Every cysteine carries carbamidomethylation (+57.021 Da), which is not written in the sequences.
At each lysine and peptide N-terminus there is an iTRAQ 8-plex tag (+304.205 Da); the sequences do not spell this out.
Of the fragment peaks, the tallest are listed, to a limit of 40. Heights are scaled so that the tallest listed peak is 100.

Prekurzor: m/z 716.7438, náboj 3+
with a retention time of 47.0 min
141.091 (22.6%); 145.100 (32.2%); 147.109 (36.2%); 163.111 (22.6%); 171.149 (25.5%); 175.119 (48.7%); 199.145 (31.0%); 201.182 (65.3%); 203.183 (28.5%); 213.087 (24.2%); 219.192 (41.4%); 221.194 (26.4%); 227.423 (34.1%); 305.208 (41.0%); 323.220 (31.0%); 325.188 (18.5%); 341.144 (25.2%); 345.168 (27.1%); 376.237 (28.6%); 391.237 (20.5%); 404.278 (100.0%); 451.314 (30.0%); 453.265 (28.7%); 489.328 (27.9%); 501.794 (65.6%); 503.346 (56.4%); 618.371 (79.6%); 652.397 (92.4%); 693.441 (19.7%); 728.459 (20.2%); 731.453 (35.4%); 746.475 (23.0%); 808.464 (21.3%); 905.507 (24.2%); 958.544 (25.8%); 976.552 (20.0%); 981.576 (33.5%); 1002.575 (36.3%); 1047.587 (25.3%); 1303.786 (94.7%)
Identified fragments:
451.314  y1 +K
693.441  y3 +LE
808.464  y4 +D
905.507  y5 +P
453.265  y5²⁺
1002.575  y6 +P
501.794  y6²⁺
489.328  b2 +AL
618.371  b3 +E
731.453  b4 +L
976.552  b7 +SGT
1047.587  b8 +A
958.544  b7-H2O
305.208  tag ion
Candidates:
1. ALELSGTAVPPDLEK	firm, 99%
Mods: only the fixed ones
Molecular formula: C82[13C]14H162N22[15N]2O30
Error: -9.5 ppm
Explained intensity: 32%
Cleavages seen: 10 of 14
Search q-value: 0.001
Protein: Probable ATP-dependent RNA helicase DDX46 (DDX46, A0A452G5M9)
Residues: 737-751
Organism: Capra hircus
Stretches of unproven order: A1-L2, S5-T7, L13-E14

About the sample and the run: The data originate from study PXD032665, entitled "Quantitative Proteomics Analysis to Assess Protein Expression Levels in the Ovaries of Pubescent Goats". Organism of origin: Capra hircus. Conditions of this sample: strain: Anhui white goat; material: ovary; itraq mix: prepubertal and pubertal ovaries. The enzyme used for digestion was trypsin. Source instrument: Q Exactive HF.